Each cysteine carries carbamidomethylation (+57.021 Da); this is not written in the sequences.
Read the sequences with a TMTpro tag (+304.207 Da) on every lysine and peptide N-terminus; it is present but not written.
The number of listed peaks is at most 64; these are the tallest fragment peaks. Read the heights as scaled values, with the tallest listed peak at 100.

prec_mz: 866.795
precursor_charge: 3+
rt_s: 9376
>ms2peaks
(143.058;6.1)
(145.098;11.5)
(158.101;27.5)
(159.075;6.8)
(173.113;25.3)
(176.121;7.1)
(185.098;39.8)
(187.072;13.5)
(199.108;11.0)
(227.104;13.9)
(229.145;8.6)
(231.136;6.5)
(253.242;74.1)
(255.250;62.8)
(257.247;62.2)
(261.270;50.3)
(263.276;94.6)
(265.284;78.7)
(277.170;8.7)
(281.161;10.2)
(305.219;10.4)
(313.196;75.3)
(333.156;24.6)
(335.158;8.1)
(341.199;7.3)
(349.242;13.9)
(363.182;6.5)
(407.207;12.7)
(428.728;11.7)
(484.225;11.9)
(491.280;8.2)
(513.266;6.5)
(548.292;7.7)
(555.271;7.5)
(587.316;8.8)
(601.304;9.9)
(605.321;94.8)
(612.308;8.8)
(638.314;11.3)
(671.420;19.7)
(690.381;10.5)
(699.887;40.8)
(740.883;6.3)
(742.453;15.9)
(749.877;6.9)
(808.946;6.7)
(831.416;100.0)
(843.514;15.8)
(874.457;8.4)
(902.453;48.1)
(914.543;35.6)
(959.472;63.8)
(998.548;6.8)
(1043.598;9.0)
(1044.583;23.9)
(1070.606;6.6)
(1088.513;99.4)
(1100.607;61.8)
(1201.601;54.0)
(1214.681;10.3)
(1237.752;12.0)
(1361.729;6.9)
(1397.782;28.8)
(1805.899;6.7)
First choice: ADGGPEAGELPSIGEATAALALAGR (high, 99%)
PTMs: only the fixed ones; Molecular formula: C105[13C]7H185N29[15N]2O39; Calculated mass: 2597.3621 Da; Explained intensity: 44%; Backbone bonds with an ion: 14 of 24; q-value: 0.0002; Measured neutral mass: 2597.363 Da
Identified fragments: 671.420 y7; 742.453 y8; 843.514 y9; 914.543 y10; 1043.598 y11; 1100.607 y12; 1397.782 y15; 491.280 b2; 548.292 b3; 605.321 b4; 831.416 b6; 902.453 b7; 959.472 b8; 1088.513 b9; 1201.601 b10; 690.381 y15-H2O²⁺; 587.316 b4-H2O; 874.457 a7; 159.075 internal GE-CO; 187.072 internal GE; 199.108 internal PE-CO; 227.104 internal PE

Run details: The sample material stems from Cricetulus griseus. Recorded for this sample: run type: fraction series; strain: CHO-K1 GS; material: cells; extract: tryptic peptides, high pH reversed-phase fraction; fraction: fraction 2. Protease: trypsin. The measurements were made on timsTOF Pro.